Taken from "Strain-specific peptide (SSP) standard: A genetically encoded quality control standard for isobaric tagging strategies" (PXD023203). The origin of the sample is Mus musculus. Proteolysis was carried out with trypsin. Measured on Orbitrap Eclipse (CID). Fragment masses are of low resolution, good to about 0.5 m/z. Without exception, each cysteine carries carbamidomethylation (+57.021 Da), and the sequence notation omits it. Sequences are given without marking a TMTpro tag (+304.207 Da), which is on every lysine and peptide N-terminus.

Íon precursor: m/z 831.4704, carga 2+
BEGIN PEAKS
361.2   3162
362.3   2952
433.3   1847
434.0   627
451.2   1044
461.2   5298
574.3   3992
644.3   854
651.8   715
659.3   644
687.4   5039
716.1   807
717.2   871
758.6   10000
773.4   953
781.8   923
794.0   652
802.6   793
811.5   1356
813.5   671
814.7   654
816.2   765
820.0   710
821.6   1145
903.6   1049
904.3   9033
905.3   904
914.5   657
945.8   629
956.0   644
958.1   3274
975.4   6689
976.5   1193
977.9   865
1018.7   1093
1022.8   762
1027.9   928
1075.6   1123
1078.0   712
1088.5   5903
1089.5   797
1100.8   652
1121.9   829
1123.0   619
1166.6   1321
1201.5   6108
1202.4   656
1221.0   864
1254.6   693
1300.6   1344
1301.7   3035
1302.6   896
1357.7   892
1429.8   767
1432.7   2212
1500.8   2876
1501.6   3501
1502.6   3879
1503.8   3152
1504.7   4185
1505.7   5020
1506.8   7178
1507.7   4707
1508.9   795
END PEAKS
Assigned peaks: 361.2 [y_2] | 433.3 [a_2] | 461.2 [b_2] | 574.3 [b_3] | 644.3 [y_5] | 659.3 [a_4] | 687.4 [b_4] | 758.6 [b_5] | 904.3 [y_7] | 905.3 [y_7 iso1] | 975.4 [y_8] | 976.5 [y_8 iso1] | 1018.7 [b_7] | 1075.6 [b_8] | 1088.5 [y_9] | 1089.5 [y_9 iso1] | 1201.5 [y_10] | 1202.4 [y_10 iso1] | 1300.6 [y_11] | 1301.7 [b_10] | 1302.6 [b_10 iso1]
ID: GVILAPYGPEWR
Confidence: 99%
Lower-ranked matches: none found
Molecular formula: C73[13C]7H121N17[15N]2O19 | Cleavages seen: 8 of 11 | Source protein: Cytochrome P450 2D26 (Cyp2d26, Q8CIM7) | Location: 121-132 | Measured neutral mass: 1660.926 Da | Stretches of unproven order: P6-Y7, P9-E10, W11-R12